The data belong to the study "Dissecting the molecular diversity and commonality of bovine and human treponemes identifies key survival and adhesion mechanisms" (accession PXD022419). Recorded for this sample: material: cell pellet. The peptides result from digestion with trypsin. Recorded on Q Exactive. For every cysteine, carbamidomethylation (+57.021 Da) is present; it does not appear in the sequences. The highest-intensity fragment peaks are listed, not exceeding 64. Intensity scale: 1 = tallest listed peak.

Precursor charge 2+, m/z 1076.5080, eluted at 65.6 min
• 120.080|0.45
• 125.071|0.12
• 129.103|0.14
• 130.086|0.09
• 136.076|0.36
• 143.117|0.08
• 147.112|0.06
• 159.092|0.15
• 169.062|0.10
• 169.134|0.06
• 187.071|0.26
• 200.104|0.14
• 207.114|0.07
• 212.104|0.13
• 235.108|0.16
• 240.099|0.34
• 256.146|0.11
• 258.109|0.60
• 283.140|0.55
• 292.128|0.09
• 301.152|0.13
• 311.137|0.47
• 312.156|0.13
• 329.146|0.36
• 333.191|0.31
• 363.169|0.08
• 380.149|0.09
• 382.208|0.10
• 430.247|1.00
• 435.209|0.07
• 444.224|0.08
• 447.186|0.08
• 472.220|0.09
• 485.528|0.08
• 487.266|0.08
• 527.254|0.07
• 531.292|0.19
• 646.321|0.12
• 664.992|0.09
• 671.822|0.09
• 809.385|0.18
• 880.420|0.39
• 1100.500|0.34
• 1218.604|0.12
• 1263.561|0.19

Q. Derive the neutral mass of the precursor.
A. 2151.001 Da, found by subtracting 1.00728 from the m/z and multiplying the difference by 2.

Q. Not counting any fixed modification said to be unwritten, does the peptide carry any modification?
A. No, none.

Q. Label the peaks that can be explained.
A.
m/z 147.112: y1+ +K
m/z 333.191: y2+ +W
m/z 430.247: y3+ +P
m/z 531.292: y4+ +T
m/z 646.321: y5+ +D
m/z 809.385: y6+ +Y
m/z 880.420: y7+ +A
m/z 1100.500: y9+ +GY
m/z 1263.561: y10+ +Y
m/z 187.071: b2+ +EG
m/z 258.109: b3+ +A
m/z 329.146: b4+ +A
m/z 129.103: y1-H2O+
m/z 130.086: y1-NH3+
m/z 169.062: b2-H2O+
m/z 240.099: b3-H2O+
m/z 311.137: b4-H2O+
m/z 301.152: a4+
m/z 200.104: int(GAA)
m/z 207.114: int(YA-CO)
m/z 235.108: int(YA)
m/z 292.128: int(GYA)
m/z 363.169: int(GGTF)
m/z 120.080: F immonium
m/z 136.076: Y immonium
m/z 159.092: W immonium

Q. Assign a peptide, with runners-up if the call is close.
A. {"EGAAVGGTFVYGYAYDTPWK": "very high, 99%"}

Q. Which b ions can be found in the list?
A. b2, b3 and b4.

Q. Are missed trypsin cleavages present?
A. None were missed.

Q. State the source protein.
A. Solute-binding protein family 5 domain-containing protein (HMPREF9195_01701, A0AA87NNS8, Treponema medium), residues 51 to 70.